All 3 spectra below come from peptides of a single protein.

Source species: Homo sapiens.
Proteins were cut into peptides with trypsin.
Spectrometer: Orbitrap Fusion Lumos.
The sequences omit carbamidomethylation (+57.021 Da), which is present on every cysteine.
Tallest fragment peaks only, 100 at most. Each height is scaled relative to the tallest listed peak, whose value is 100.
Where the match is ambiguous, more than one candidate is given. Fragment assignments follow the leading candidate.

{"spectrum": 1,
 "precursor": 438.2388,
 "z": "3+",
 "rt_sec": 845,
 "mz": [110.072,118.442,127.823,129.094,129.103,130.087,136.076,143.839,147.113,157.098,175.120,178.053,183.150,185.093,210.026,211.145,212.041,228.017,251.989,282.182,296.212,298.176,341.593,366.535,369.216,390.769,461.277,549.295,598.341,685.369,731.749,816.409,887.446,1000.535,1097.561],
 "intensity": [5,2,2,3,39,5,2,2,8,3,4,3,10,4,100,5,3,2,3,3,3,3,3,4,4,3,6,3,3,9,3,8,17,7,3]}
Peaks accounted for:
m/z 147.11: y1+
m/z 461.28: y5+
m/z 598.34: y6+
m/z 685.37: y7+
m/z 816.41: y8+
m/z 887.45: y9+
m/z 1000.54: y10+
m/z 549.30: y11++
m/z 366.54: y11+++
m/z 157.10: b3++
m/z 129.10: y1-H2O+
m/z 130.09: y1-NH3+
m/z 282.18: int(PLA)
m/z 298.18: int(SPL)
m/z 369.22: int(SPLA)
m/z 110.07: immonium H
Suggested sequence: KSPLAMSHASGVK
Match probability: 99%
Could also be: none close

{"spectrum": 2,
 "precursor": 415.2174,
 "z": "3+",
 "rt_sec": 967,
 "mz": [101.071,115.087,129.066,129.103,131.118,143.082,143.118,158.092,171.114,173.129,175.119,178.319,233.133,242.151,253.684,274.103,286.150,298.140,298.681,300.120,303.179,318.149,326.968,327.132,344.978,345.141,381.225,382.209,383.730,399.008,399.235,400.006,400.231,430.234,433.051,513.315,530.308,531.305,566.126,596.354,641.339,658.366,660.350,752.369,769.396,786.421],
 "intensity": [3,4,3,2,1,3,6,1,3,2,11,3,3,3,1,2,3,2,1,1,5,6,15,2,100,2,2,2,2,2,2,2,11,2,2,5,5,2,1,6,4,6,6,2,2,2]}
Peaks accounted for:
m/z 175.12: y1+
m/z 303.18: y2+
m/z 530.31: y4+
m/z 658.37: y5+
m/z 786.42: y6+
m/z 143.08: b2+
m/z 345.14: b4+
m/z 158.09: y1-NH3+
m/z 286.15: y2-NH3+
m/z 399.24: y3-NH3+
m/z 641.34: y5-NH3+
m/z 769.40: y6-NH3+
m/z 327.13: b4-H2O+
m/z 115.09: a2+
m/z 274.10: int(ADS)
m/z 101.07: immonium Q
Suggested sequence: AADSLQQNLQR
Match probability: 99%
Could also be: none close

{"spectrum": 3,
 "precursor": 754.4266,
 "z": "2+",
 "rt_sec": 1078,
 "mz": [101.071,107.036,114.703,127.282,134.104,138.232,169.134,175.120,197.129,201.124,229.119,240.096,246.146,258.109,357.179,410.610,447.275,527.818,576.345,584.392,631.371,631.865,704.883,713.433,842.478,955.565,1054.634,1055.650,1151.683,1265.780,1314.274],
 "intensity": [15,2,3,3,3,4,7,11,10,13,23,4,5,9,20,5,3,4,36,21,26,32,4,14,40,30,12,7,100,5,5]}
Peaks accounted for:
m/z 175.12: y1+
m/z 584.39: y5+
m/z 713.43: y6+
m/z 842.48: y7+
m/z 955.57: y8+
m/z 1054.63: y9+
m/z 527.82: y9++
m/z 1151.68: y10+
m/z 576.35: y10++
m/z 229.12: b2+
m/z 357.18: b3+
m/z 631.37: y11-H2O++
m/z 631.87: y11-NH3++
m/z 201.12: a2+
m/z 169.13: int(PV-CO)
m/z 197.13: int(PV)
m/z 258.11: int(EQ)
m/z 101.07: immonium Q
Suggested sequence: VEQPVIEEPALKR
Match probability: 99%
Could also be: none close

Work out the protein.
Lysine-rich nucleolar protein 1 (KNOP1, Q1ED39).

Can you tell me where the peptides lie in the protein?
KSPLAMSHASGVK (118-130), VEQPVIEEPALKR (276-288), AADSLQQNLQR (408-418).

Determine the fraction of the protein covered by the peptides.
8% coverage, from 37 of 458 residues.